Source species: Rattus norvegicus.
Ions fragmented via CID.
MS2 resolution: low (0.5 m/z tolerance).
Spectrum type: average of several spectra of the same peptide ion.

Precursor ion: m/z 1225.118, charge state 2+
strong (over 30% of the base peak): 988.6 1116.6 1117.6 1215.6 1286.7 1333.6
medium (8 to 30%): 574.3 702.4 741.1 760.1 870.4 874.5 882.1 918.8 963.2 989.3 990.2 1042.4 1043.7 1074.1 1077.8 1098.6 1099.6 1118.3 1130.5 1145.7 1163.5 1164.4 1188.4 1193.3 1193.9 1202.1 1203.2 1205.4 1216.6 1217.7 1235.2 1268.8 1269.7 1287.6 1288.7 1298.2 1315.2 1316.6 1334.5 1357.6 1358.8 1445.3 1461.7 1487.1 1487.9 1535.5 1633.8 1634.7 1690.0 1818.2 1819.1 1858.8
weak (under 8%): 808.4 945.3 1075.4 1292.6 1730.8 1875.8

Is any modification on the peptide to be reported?
Yes, list oxidation on M9.

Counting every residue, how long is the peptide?
The peptide is 22 residues long.

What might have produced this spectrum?
GFSVLQAIM[Oxidation]EAAVQNNWQVTAR
Assignment confidence: 0.99
Other contenders: none

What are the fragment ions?
574.3: y5 | 874.5: y7 | 988.6: y8 | 1116.6: y9 | 1215.6: y10 | 1286.7: y11 | 1357.6: y12 | 1633.8: y14 | 1163.5: b11 | 1333.6: b13 | 1461.7: b14 | 1690.0: b16 | 1875.8: b17 | 1098.6: y9-H2O | 1099.6: y9-NH3 | 808.4: y14-H2O^2 | 945.3: b9-H2O | 1075.4: b10-NH3 | 1145.7: b11-H2O | 1316.6: b13-NH3 | 1858.8: b17-NH3 | 1117.6: y9+i | 1164.4: b11+i | 1216.6: y10+i | 1287.6: y11+i | 1334.5: b13+i | 1634.7: y14+i

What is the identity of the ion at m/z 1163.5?
The m/z 1163.5 peak is b11, meaning the first 11 residues (GFSVLQAIMEA), charge 1+.

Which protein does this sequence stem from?
Glutamate receptor 3 (Gria3, P19492), residues 164 to 185.

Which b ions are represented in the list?
b11, b13, b14, b16 and b17.